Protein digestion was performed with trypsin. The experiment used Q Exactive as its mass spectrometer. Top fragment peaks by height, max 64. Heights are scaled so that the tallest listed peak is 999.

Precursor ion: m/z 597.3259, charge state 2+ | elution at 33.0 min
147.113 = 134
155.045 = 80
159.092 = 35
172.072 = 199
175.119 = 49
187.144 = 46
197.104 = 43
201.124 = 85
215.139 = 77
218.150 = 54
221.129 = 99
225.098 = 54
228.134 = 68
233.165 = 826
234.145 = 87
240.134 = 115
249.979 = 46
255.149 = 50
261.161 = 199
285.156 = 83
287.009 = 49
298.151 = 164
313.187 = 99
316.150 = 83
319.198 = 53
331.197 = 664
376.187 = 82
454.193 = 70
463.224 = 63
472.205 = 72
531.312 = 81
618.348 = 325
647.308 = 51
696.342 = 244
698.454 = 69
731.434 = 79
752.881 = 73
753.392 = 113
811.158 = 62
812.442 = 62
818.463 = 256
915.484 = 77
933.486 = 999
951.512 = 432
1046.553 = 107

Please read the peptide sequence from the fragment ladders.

The precursor's neutral mass is 1192.637 Da, given m/z 597.3259 and charge 2+.

The y ions, taken from the C-terminus, build up from water plus a proton (19.018):
y1 147.113: +128.095 = K
y2 234.145: +87.032 = S
y3 331.197: +97.052 = P
y5 531.312: +200.115 = perhaps L/I + S, or T + V (order unknown)
y6 618.348: +87.036 = S
y7 731.434: +113.086 = L/I
y8 818.463: +87.029 = S
y9 933.486: +115.023 = D
Delta (MH+ - last y): 260.16 = perhaps F + L/I (order unknown)

From the N-terminus, the b series, with one proton (1.007) as its origin:
b2 261.161: +260.154 = perhaps F + L/I (order unknown)
b3 376.187: +115.026 = D
b4 463.224: +87.037 = S

Partial sequence: {260.154}DSLS{200.115}PSK. Leu and Ile weigh the same, so both are written L.

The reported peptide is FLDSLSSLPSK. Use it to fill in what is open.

FL accounts for the 260.154 gap (calc. 260.152).
SL accounts for the 200.115 gap (calc. 200.116).
Total: 1192.634 Da calculated, 1192.637 Da from the precursor.

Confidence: 99%
Annotation:
y1: 147.113
int(SL): 201.124
a2: 233.165
y2: 234.145
b2: 261.161
y3-H2O: 313.187
int(LDS): 316.150
y3: 331.197
b3: 376.187
b4: 463.224
y5: 531.312
y6: 618.348
y7: 731.434
y8: 818.463
y9-H2O: 915.484
y9: 933.486